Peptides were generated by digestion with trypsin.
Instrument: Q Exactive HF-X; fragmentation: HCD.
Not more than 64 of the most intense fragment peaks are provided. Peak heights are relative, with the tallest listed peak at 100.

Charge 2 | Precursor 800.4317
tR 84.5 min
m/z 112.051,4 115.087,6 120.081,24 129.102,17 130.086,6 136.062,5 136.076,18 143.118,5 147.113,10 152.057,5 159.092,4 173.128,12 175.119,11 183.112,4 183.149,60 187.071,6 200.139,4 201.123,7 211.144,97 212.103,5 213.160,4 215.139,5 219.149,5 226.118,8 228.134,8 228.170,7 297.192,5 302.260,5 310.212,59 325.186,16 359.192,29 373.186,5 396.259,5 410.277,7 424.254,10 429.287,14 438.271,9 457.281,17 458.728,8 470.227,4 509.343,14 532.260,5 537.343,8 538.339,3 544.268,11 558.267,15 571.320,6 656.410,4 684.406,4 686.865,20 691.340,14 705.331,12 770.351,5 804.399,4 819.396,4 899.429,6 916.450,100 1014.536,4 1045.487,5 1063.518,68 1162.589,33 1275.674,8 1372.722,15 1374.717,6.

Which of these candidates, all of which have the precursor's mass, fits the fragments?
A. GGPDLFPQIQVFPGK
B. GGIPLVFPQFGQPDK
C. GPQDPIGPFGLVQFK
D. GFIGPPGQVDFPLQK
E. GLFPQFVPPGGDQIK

B fits best.

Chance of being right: 0.99
What each peak is: 916.450 [y8], 211.144 [int IP], 1063.518 [y9], 183.149 [int IP-28], 310.212 [int PLV], 1162.589 [y10], 359.192 [y3], 120.081 [imm(F)], 686.865 [y12^2], 129.102 [y1-18], 457.281 [int PLVF], 325.186 [b4], 558.267 [int PQFGQ], 1372.722 [y12], 691.340 [y6], 509.343 [a6], 544.268 [y5], 147.113 [y1], 438.271 [b5], 1275.674 [y11], 226.118 [int PQ], 458.728 [y8^2], 537.343 [b6], 228.134 [b3], 410.277 [a5], 130.086 [y1-17], 899.429 [y8-17], 373.186 [int FPQ], 532.260 [y9^2], 297.192 [a4], 656.410 [a7], 213.160 [int LV], 200.139 [a3], 819.396 [y7], 470.227 [y4-17], 684.406 [b7]